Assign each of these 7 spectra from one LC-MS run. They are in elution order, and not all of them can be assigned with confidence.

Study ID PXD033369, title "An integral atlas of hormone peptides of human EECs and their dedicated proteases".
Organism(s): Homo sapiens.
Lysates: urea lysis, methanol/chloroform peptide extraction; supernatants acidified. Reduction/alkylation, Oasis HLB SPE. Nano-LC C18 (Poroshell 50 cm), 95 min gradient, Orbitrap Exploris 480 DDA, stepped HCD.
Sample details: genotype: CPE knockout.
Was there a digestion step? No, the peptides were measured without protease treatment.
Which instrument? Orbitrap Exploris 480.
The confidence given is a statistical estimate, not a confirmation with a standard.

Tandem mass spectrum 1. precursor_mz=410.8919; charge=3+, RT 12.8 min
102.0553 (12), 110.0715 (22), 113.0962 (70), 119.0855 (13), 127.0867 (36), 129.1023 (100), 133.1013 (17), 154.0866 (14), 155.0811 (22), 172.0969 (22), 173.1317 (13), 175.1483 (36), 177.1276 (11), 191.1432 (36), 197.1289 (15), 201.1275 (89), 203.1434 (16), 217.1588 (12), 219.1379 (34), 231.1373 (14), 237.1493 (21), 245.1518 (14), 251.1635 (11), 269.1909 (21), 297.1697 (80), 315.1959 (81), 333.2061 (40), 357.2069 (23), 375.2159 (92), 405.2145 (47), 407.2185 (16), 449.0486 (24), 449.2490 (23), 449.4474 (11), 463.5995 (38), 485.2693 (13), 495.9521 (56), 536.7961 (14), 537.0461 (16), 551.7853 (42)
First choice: KSEIAHRFKD, tentative, 60%
Assigned peaks:
102.0553 12 Imm-E
110.0715 22 Imm-H
113.0962 70 none
119.0855 13 none
127.0867 36 none
129.1023 100 none
133.1013 17 none
154.0866 14 none
155.0811 22 none
172.0969 22 none
173.1317 13 none
175.1483 36 none
177.1276 11 none
191.1432 36 none
197.1289 15 none
201.1275 89 none
203.1434 16 none
217.1588 12 none
219.1379 34 none
231.1373 14 none
237.1493 21 none
245.1518 14 none
251.1635 11 none
269.1909 21 none
297.1697 80 none
315.1959 81 none
333.2061 40 none
357.2069 23 none
375.2159 92 none
405.2145 47 p-NH3+++
407.2185 16 none
449.0486 24 none
449.2490 23 none
449.4474 11 none
463.5995 38 none
485.2693 13 b8++
495.9521 56 none
536.7961 14 none
537.0461 16 none
551.7853 42 y9++

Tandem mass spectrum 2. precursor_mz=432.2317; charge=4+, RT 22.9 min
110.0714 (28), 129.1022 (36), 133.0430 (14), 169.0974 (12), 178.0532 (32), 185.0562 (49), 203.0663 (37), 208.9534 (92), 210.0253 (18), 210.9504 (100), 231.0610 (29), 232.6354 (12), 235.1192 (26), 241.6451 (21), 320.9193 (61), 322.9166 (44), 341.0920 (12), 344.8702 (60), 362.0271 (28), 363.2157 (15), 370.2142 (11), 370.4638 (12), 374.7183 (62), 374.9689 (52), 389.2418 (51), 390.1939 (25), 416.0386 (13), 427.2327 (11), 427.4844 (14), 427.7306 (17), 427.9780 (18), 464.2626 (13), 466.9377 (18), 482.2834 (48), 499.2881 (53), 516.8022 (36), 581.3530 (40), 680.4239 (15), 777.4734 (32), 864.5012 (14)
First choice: DDPHKTPASPVVHIRG, firm, 99%
Intensity explained: 54% | Bond coverage: 8 of 15 | Protein's organism: Homo sapiens | Residues whose order the peaks leave open: H4-T6, P7-A8, H13-G16
Assigned peaks:
110.0714 28 Imm-H
129.1022 36 none
133.0430 14 none
169.0974 12 internal PA
178.0532 32 none
185.0562 49 none
203.0663 37 a2
208.9534 92 none
210.0253 18 none
210.9504 100 none
231.0610 29 b2
232.6354 12 none
235.1192 26 internal PH
241.6451 21 y4++
320.9193 61 none
322.9166 44 none
341.0920 12 none
344.8702 60 y10+++
362.0271 28 none
363.2157 15 internal PHK
370.2142 11 none
370.4638 12 none
374.7183 62 y14++++
374.9689 52 y14++++ iso1
389.2418 51 y7++
390.1939 25 none
416.0386 13 none
427.2327 11 none
427.4844 14 none
427.7306 17 p-H2O++++
427.9780 18 p-NH3++++
464.2626 13 internal PHKT
466.9377 18 y13+++
482.2834 48 y4
499.2881 53 y14+++
516.8022 36 y10++
581.3530 40 y5
680.4239 15 y6
777.4734 32 y7
864.5012 14 y8

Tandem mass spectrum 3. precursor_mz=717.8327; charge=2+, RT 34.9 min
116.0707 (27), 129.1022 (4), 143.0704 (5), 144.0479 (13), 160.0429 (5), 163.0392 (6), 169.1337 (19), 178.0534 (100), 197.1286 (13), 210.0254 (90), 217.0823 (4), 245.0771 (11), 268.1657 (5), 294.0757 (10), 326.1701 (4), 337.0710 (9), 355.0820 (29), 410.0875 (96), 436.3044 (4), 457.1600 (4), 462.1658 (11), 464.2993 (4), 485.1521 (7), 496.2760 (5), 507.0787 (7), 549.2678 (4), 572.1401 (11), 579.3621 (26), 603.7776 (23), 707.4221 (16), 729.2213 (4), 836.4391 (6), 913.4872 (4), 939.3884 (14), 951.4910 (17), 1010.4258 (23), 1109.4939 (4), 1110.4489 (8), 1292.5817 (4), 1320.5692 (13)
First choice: LDPVAGYKEPAC(cam)D, good, 90%
Intensity explained: 14% | Bond coverage: 6 of 12 | Protein's organism: Bos taurus | Residues whose order the peaks leave open: L1-D2, G6-E9, P10-A11, C12-D13
Assigned peaks:
116.0707 27 none
129.1022 4 none
143.0704 5 none
144.0479 13 none
160.0429 5 none
163.0392 6 none
169.1337 19 none
178.0534 100 none
197.1286 13 none
210.0254 90 none
217.0823 4 none
245.0771 11 none
268.1657 5 none
294.0757 10 y2
326.1701 4 b3
337.0710 9 none
355.0820 29 none
410.0875 96 none
436.3044 4 none
457.1600 4 none
462.1658 11 y4
464.2993 4 none
485.1521 7 none
496.2760 5 b5
507.0787 7 none
549.2678 4 none
572.1401 11 none
579.3621 26 none
603.7776 23 y11++
707.4221 16 none
729.2213 4 none
836.4391 6 none
913.4872 4 none
939.3884 14 y8
951.4910 17 none
1010.4258 23 y9
1109.4939 4 y10
1110.4489 8 none
1292.5817 4 none
1320.5692 13 none

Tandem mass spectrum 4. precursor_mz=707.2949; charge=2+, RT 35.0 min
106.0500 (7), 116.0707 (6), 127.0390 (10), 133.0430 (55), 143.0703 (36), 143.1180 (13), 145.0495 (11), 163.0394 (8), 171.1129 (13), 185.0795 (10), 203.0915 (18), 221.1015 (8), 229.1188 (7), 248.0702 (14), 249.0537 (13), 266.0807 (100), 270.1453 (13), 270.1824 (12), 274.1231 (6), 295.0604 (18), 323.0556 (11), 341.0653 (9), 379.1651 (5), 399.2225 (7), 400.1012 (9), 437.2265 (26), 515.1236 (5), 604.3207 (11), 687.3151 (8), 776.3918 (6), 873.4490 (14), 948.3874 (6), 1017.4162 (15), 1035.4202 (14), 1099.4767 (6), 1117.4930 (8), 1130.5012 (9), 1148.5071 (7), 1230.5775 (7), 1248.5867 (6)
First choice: GIVEQC(cam)C(cam)TSIC(cam)S, firm, 99%
Intensity explained: 53% | Bond coverage: 8 of 11 | Protein's organism: Homo sapiens | Residues whose order the peaks leave open: G1-I2, Q5-C6, C7-T8
Assigned peaks:
106.0500 7 y1
116.0707 6 none
127.0390 10 none
133.0430 55 Imm-C(cam)
143.0703 36 none
143.1180 13 a2
145.0495 11 none
163.0394 8 none
171.1129 13 b2
185.0795 10 none
203.0915 18 none
221.1015 8 none
229.1188 7 internal VE
248.0702 14 y2-H2O
249.0537 13 none
266.0807 100 y2
270.1453 13 none
270.1824 12 b3
274.1231 6 internal IC(cam)
295.0604 18 none
323.0556 11 none
341.0653 9 none
379.1651 5 y3
399.2225 7 b4
400.1012 9 none
437.2265 26 none
515.1236 5 none
604.3207 11 none
687.3151 8 b6
776.3918 6 none
873.4490 14 none
948.3874 6 b8
1017.4162 15 b9-H2O
1035.4202 14 b9
1099.4767 6 none
1117.4930 8 none
1130.5012 9 b10-H2O
1148.5071 7 b10
1230.5775 7 none
1248.5867 6 none
Probably mixed in: EEATNTHPPASLPSQKYPGP, 3+, precursor 707.68. Ions: y1 116.0707, y3 270.1453, y7 776.3918, y8 873.4490, b12 1248.5867

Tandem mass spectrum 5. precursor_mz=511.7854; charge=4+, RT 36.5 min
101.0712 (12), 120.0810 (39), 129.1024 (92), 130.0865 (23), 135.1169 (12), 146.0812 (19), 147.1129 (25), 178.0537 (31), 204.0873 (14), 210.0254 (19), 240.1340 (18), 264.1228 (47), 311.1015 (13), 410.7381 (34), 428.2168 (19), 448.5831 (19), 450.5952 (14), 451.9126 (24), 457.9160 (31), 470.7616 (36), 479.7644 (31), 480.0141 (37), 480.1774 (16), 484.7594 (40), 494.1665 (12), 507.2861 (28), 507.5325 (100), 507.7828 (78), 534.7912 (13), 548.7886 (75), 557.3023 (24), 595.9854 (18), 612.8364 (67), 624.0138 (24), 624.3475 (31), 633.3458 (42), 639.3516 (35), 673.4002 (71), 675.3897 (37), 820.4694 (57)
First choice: (pyro)-QRLRC(cam)ASIQKFGERALK, good, 90%
Intensity explained: 60% | Bond coverage: 6 of 16 | Protein's organism: Bos taurus | Residues whose order the peaks leave open: Q1-S7, G12-L16
Assigned peaks:
101.0712 12 Imm-Q
120.0810 39 Imm-F
129.1024 92 y1-H2O
130.0865 23 y1-NH3
135.1169 12 none
146.0812 19 none
147.1129 25 y1
178.0537 31 none
204.0873 14 none
210.0254 19 none
240.1340 18 none
264.1228 47 none
311.1015 13 none
410.7381 34 y7++
428.2168 19 b7++
448.5831 19 none
450.5952 14 none
451.9126 24 none
457.9160 31 b11+++
470.7616 36 none
479.7644 31 none
480.0141 37 none
480.1774 16 none
484.7594 40 b8++
494.1665 12 none
507.2861 28 p-H2O++++
507.5325 100 p-NH3++++
507.7828 78 p-NH3++++ iso1
534.7912 13 none
548.7886 75 b9++
557.3023 24 none
595.9854 18 none
612.8364 67 b10++
624.0138 24 none
624.3475 31 none
633.3458 42 b16+++
639.3516 35 none
673.4002 71 y6
675.3897 37 none
820.4694 57 y7

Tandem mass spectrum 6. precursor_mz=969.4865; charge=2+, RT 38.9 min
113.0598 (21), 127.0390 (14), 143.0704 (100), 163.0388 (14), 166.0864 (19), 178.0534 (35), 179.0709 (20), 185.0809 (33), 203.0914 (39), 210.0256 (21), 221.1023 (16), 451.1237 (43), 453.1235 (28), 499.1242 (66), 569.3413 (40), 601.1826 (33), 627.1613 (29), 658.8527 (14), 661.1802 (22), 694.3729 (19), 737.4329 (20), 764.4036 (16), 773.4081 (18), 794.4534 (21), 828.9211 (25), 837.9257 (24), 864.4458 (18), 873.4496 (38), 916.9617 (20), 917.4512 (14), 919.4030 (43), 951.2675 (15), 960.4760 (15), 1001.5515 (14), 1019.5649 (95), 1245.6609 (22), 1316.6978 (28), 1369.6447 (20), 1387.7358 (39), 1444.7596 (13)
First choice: EGLLRPAGPGAPEAAGTEASS, firm, 99%
Intensity explained: 47% | Bond coverage: 12 of 20 | Protein's organism: Homo sapiens | Residues whose order the peaks leave open: E1-R5, P6-A7, P9-A11, P12-E13
Assigned peaks:
113.0598 21 none
127.0390 14 none
143.0704 100 none
163.0388 14 none
166.0864 19 none
178.0534 35 none
179.0709 20 none
185.0809 33 none
203.0914 39 none
210.0256 21 none
221.1023 16 none
451.1237 43 none
453.1235 28 none
499.1242 66 none
569.3413 40 b5
601.1826 33 none
627.1613 29 none
658.8527 14 b14++
661.1802 22 none
694.3729 19 b15++
737.4329 20 b7
764.4036 16 b17-H2O++
773.4081 18 b17++
794.4534 21 b8
828.9211 25 b18-H2O++
837.9257 24 b18++
864.4458 18 b19-H2O++
873.4496 38 b19++
916.9617 20 b20++
917.4512 14 none
919.4030 43 y10
951.2675 15 none
960.4760 15 p-H2O++
1001.5515 14 b11-H2O
1019.5649 95 b11
1245.6609 22 b13
1316.6978 28 b14
1369.6447 20 none
1387.7358 39 b15
1444.7596 13 b16

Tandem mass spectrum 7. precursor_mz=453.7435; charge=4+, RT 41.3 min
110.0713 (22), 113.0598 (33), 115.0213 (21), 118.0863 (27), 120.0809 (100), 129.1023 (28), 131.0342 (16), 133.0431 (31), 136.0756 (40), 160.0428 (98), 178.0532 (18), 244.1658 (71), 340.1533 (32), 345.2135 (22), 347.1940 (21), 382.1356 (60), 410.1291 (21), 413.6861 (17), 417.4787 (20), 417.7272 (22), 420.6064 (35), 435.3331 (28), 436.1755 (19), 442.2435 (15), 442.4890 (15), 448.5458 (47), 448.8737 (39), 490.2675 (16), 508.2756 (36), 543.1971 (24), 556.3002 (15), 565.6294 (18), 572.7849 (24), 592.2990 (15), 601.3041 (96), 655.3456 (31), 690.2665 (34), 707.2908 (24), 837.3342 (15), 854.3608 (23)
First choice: HRFKDLGEEHFKGLV, tentative, 60%
Assigned peaks:
110.0713 22 Imm-H
113.0598 33 none
115.0213 21 none
118.0863 27 y1
120.0809 100 Imm-F
129.1023 28 none
131.0342 16 none
133.0431 31 none
136.0756 40 none
160.0428 98 none
178.0532 18 none
244.1658 71 none
340.1533 32 none
345.2135 22 none
347.1940 21 none
382.1356 60 none
410.1291 21 none
413.6861 17 none
417.4787 20 none
417.7272 22 none
420.6064 35 none
435.3331 28 none
436.1755 19 none
442.2435 15 none
442.4890 15 none
448.5458 47 none
448.8737 39 none
490.2675 16 none
508.2756 36 none
543.1971 24 none
556.3002 15 y10-NH3++
565.6294 18 b14+++
572.7849 24 none
592.2990 15 none
601.3041 96 none
655.3456 31 none
690.2665 34 none
707.2908 24 none
837.3342 15 none
854.3608 23 none